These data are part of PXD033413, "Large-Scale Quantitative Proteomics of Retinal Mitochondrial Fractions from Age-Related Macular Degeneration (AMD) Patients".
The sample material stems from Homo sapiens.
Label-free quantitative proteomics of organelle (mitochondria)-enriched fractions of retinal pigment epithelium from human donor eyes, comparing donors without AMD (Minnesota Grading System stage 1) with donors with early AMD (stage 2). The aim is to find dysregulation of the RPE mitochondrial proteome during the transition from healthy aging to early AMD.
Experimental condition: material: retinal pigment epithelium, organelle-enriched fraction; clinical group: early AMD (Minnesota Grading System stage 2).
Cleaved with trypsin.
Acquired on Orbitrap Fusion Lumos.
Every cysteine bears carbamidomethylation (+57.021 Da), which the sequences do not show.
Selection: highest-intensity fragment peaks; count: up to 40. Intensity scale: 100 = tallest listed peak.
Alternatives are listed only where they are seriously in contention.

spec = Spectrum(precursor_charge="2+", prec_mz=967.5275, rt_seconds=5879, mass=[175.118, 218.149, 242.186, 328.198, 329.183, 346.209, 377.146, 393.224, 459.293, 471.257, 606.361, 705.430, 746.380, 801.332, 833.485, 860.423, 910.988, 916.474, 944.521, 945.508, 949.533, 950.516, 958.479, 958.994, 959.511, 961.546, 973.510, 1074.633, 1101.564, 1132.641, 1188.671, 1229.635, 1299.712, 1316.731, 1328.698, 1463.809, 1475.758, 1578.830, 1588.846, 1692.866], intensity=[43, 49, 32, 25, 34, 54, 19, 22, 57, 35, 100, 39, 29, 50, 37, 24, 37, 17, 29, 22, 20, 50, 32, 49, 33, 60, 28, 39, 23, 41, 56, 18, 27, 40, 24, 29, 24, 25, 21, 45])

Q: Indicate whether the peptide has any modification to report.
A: Negative.

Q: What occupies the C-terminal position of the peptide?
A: K (lysine).

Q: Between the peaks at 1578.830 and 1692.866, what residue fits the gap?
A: The match is asparagine (N): gap 114.036, residue mass 114.043.

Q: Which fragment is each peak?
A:
218.149 y2 +AK
346.209 y3 +Q
459.293 y4 +L
606.361 y5 +F
705.430 y6 +V
833.485 y7 +Q
961.546 y8 +Q
1074.633 y9 +L
1188.671 y10 +N
1316.731 y11 +Q
1463.809 y12 +F
1578.830 y13 +D
1692.866 y14 +N
910.988 y15^2 +K
242.186 b2 +IK
471.257 b4 +ND
746.380 b6 +FQ
860.423 b7 +N
973.510 b8 +L
1101.564 b9 +Q
1229.635 b10 +Q
1328.698 b11 +V
1475.758 b12 +F
1588.846 b13 +L
328.198 y3-H2O
329.183 y3-NH3
944.521 y8-NH3
1299.712 y11-NH3
377.146 internal NDF

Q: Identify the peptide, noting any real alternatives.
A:
* IKNDFQNLQQVFLQAK | 99%

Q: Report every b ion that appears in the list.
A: b2, b4, b6, b7, b8, b9, b10, b11, b12 and b13.

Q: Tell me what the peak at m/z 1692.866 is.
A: What appears at m/z 1692.866 is y14, namely the last 14 residues (NDFQNLQQVFLQAK), charge 1+.